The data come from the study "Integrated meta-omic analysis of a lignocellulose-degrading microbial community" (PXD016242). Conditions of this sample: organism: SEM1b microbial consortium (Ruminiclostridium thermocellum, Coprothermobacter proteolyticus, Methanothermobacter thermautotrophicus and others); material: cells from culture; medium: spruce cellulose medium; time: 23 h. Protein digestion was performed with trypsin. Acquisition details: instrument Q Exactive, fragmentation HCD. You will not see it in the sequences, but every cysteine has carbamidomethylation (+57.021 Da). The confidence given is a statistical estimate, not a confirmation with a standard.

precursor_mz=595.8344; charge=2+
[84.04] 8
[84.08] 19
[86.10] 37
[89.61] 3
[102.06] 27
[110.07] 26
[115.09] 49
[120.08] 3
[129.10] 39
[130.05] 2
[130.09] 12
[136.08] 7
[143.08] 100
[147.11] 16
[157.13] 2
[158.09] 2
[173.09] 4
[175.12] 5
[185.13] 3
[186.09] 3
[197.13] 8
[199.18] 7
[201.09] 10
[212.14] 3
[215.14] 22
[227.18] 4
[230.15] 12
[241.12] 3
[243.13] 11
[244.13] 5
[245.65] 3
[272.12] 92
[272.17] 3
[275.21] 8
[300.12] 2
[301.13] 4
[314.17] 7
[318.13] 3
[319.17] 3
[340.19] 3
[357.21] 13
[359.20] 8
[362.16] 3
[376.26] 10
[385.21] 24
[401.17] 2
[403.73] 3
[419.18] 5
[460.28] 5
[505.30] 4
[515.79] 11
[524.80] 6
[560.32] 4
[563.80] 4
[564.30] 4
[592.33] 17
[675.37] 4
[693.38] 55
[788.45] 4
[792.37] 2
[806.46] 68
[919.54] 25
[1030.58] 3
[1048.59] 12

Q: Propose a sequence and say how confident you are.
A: AAEIITSETKK [secure]

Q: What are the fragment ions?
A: 143.08 [b_2+], 272.12 [b_3+], 806.46 [y_7+], 693.38 [y_6+], 115.09 [a_2+], 129.10 [y_1-H2O+], 86.10 [imm. L/I], 102.06 [imm. E], 919.54 [y_8+], 385.21 [b_4+], 215.14 [int. IT], 84.08 [imm. K-NH3], 592.33 [y_5+], 147.11 [y_1+], 357.21 [a_4+], 230.15 [int. TK], 130.09 [y_1-NH3+], 1048.59 [y_9+], 515.79 [y_9-H2O++], 243.13 [int. EI], 201.09 [int. AE], 376.26 [y_3+], 275.21 [y_2+], 197.13 [int. IT-H2O], 84.04 [imm. E-H2O], 314.17 [int. AEI], 199.18 [int. II-CO], 524.80 [y_9++], 244.13 [a_3+], 419.18 [int. TSET], 460.28 [y_8++], 788.45 [y_7-H2O+], 560.32 [y_10++], 173.09 [int. AE-CO], 675.37 [y_6-H2O+], 227.18 [int. II], 505.30 [y_4+], 403.73 [y_7++], 318.13 [int. TSE], 212.14 [int. TK-H2O], 1030.58 [y_9-H2O+], 300.12 [int. TSE-H2O]

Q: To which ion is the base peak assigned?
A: m/z 143.08 is b_2+: the first 2 residues (AA), charge 1+.

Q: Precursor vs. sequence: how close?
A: The calculated m/z equals 595.8350; accordingly, the error equals -1.0 ppm.